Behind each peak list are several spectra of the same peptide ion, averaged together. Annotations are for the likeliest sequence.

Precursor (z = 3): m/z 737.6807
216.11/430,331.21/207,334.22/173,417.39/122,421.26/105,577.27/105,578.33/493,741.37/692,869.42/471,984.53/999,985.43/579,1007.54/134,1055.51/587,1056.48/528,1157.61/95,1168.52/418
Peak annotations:
m/z 578.33: y5
m/z 741.37: y6
m/z 869.42: y7
m/z 984.53: y8
m/z 1168.52: y10
m/z 334.22: b3-H2O
m/z 421.26: b4-H2O
m/z 1055.51: y9 or y18²⁺
m/z 985.43: y8 isotope
Match: TSYSEFLSQLAN(+0.98)QYASC(+57.02)LK
How sure: 90%
Formula: C97H147N23O34S; Bond coverage: 5 of 18; Protein match: High-affinity zinc uptake system protein ZnuA (znuA, P39172); Organism: Escherichia coli; Stretches of unproven order: T1-Q9, L10-A11, A15-K19

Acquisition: Sample from Escherichia coli. Fragmentation | HCD. MS2 resolution: low (0.5 m/z tolerance).